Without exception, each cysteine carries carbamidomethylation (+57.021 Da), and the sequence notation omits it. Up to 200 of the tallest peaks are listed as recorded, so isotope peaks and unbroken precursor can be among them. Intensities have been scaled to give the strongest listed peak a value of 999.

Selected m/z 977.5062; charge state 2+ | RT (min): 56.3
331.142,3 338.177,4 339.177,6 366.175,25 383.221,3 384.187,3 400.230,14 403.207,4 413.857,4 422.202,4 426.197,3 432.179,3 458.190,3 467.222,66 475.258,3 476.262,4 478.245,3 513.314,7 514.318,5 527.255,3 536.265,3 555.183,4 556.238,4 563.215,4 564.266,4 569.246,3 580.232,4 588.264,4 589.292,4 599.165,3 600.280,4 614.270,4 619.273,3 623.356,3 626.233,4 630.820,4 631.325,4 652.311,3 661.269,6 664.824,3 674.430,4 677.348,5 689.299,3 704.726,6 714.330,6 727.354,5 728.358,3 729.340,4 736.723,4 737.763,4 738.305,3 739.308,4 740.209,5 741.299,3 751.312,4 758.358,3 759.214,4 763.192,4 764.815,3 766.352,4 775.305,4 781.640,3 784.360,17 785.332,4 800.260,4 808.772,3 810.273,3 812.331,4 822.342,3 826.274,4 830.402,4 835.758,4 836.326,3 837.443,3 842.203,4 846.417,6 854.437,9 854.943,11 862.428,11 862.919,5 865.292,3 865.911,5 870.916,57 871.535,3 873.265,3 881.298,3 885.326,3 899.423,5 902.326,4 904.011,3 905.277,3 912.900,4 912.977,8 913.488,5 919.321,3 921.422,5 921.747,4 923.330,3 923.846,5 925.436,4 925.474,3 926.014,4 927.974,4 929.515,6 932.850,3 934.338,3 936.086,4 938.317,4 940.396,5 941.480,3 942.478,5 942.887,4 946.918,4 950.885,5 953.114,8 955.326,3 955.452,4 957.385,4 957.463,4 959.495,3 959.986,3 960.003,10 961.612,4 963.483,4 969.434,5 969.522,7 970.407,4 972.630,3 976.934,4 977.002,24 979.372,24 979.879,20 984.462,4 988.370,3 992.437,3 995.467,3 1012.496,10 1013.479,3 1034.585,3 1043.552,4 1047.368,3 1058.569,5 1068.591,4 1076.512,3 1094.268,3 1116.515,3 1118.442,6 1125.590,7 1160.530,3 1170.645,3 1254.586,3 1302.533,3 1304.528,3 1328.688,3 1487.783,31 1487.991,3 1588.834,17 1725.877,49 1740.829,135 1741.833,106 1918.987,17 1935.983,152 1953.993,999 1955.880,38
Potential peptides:
1. EVHTPGYLSSEQLLPQR: 90%
Molecular formula: C86H136N24O28
Theoretical neutral mass: 1952.9956 Da
Error: +1.2 ppm
Cleavages seen: 10 of 16
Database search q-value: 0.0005
From protein: Moesin a (msna, A0A8D0DC85)
Residues: 178-194
Matched peaks: 338.177 (a3); 366.175 (b3); 400.230 (y3); 467.222 (b4); 513.314 (y4); 527.255 (b10-H2O²⁺); 536.265 (b10²⁺); 564.266 (b5); 766.352 (b7-H2O); 784.360 (b7); 854.437 (y15-H2O²⁺); 854.943 (y15-H2O²⁺ M+1); 912.977 (y16²⁺); 984.462 (b9); 1170.645 (y10); 1487.783 (y13); 1588.834 (y14); 1725.877 (y15); 1953.993 (parent)

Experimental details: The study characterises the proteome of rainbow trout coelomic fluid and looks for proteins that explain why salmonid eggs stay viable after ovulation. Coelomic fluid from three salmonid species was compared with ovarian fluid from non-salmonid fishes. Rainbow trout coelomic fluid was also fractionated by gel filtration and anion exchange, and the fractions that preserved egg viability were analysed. The peptides come from proteins digested with trypsin. Instrument of acquisition: timsTOF Pro.